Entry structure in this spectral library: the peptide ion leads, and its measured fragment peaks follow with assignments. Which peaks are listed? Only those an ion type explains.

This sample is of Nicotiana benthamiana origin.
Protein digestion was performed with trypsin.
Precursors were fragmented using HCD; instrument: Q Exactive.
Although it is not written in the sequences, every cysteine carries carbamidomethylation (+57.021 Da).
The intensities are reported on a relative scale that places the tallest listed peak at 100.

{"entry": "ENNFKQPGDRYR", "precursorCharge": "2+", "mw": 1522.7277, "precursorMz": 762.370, "MZ": [175.119, 244.092, 338.180, 340.122, 358.134, 487.195, 494.283, 505.201, 583.807, 632.315, 640.828, 689.347, 697.854, 743.347, 753.368, 753.863, 874.413, 1002.508, 1030.455, 1186.562], "intensity": [19, 11, 7, 6, 8, 5, 27, 6, 7, 8, 5, 6, 32, 8, 83, 100, 12, 5, 7, 5], "annotation": ["y1+", "b2+", "y2+", "b3-H2O+", "b3+", "b4-H2O+", "y3+", "b4+", "y9++", "y10-NH3++", "y10++", "y11-NH3++", "y11++", "b6-H2O+", "parent-H2O++", "parent-NH3++", "y7-NH3+", "y8-NH3+", "b9+", "b10+"]}
Certainty: 0.99

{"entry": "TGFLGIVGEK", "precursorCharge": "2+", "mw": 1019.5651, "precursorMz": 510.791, "MZ": [159.076, 258.145, 284.197, 286.140, 306.145, 333.177, 432.246, 545.333, 602.350, 715.432, 862.500, 919.520], "intensity": [27, 5, 7, 4, 37, 31, 34, 14, 100, 69, 23, 21], "annotation": ["b2+", "y2-H2O+", "int. LGI", "int. VGE", "b3+", "y3+", "y4+", "y5+", "y6+", "y7+", "y8+", "y9+"]}
Certainty: 0.99